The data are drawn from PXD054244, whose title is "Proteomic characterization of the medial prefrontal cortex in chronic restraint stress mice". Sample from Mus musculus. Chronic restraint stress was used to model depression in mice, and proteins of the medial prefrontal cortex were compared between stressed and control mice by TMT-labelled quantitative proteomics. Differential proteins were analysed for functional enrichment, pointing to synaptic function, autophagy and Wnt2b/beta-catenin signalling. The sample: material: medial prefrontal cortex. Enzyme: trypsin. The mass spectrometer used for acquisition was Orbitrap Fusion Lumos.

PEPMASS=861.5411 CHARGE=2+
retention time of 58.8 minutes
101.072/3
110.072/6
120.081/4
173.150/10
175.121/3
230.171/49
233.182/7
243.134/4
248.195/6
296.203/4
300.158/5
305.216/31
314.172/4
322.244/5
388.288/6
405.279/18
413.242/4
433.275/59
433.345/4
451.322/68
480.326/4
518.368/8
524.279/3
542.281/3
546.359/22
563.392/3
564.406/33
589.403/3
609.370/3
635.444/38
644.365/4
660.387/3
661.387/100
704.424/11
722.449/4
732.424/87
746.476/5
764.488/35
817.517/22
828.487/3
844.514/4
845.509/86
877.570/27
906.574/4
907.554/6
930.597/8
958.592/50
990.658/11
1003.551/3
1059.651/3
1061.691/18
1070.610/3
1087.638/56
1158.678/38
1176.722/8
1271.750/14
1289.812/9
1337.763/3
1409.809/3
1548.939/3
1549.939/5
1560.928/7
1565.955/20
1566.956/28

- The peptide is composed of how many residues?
  The peptide has 10 residues.

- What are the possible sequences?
  [+304.2071]-QLDALLEALK[+304.2071] (0.99)

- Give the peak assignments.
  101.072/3 imm. Q
110.072/6 n/a
120.081/4 n/a
173.150/10 n/a
175.121/3 n/a
230.171/49 n/a
233.182/7 n/a
243.134/4 internal LE
248.195/6 n/a
296.203/4 n/a
300.158/5 internal LDA
305.216/31 cleaved tag
314.172/4 internal LEA
322.244/5 n/a
388.288/6 n/a
405.279/18 a1
413.242/4 internal LDAL
433.275/59 b1
433.345/4 n/a
451.322/68 y1
480.326/4 n/a
518.368/8 a2
524.279/3 n/a
542.281/3 n/a
546.359/22 b2
563.392/3 n/a
564.406/33 y2
589.403/3 n/a
609.370/3 n/a
635.444/38 y3
644.365/4 b3-NH3
660.387/3 n/a
661.387/100 b3
704.424/11 a4
722.449/4 n/a
732.424/87 b4
746.476/5 y4-H2O
764.488/35 y4
817.517/22 a5
828.487/3 b5-NH3
844.514/4 n/a
845.509/86 b5
877.570/27 y5
906.574/4 n/a
907.554/6 n/a
930.597/8 a6
958.592/50 b6
990.658/11 y6
1003.551/3 n/a
1059.651/3 n/a
1061.691/18 y7
1070.610/3 b7-NH3
1087.638/56 b7
1158.678/38 b8
1176.722/8 y8
1271.750/14 b9
1289.812/9 y9
1337.763/3 n/a
1409.809/3 n/a
1548.939/3 n/a
1549.939/5 n/a
1560.928/7 n/a
1565.955/20 n/a
1566.956/28 n/a

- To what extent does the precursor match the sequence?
  The m/z should be 861.5365 in theory, so the error is +5.4 ppm.

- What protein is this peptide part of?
  Laminin subunit beta-2 (Lamb2, Q61292), residues 1663 to 1672.